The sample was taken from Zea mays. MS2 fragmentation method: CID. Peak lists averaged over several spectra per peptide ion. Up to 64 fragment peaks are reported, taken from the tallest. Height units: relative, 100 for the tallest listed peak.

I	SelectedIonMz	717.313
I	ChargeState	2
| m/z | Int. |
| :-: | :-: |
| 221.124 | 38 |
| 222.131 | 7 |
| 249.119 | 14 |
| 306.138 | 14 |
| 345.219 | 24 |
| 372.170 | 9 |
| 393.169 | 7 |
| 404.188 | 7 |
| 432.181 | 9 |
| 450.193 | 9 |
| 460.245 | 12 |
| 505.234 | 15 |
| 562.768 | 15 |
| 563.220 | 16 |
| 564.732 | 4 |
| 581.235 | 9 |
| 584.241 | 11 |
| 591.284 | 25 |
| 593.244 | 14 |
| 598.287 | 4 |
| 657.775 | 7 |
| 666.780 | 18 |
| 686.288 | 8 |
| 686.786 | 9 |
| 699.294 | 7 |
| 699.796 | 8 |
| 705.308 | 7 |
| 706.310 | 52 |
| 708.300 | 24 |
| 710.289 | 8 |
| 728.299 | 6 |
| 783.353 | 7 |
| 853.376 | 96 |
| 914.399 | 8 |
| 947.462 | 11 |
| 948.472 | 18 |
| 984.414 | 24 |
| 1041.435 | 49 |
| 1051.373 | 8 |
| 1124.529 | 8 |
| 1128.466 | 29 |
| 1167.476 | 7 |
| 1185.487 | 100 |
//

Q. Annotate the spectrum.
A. 345.219 = y3 +GIR, 460.245 = y4 +D, 591.284 = y5 +M, 706.310 = y6 +D, 853.376 = y7 +F, 984.414 = y8 +M, 1041.435 = y9 +G, 1128.466 = y10 +S, 564.732 = y10^2, 1185.487 = y11 +G, 593.244 = y11^2, 666.780 = y12^2 +F, 249.119 = b2 +TF, 306.138 = b3 +G, 393.169 = b4 +S, 450.193 = b5 +G, 581.235 = b6 +M, 728.299 = b7 +F, 1167.476 = y11-H2O, 584.241 = y11-H2O^2, 657.775 = y12-H2O^2, 432.181 = b5-H2O, 563.220 = b6-H2O, 710.289 = b7-H2O, 221.124 = a2, 708.300 = p-H2O^2, 222.131 = a2+i

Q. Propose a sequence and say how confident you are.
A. TFGSGMFDMDGIR
Reliability: 0.99

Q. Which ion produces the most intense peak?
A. You are looking at y11 at m/z 1185.487, which corresponds to the last 11 residues (GSGMFDMDGIR), charge 1+.

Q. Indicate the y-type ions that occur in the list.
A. y3, y4, y5, y6, y7, y8, y9, y10, y11 and y12.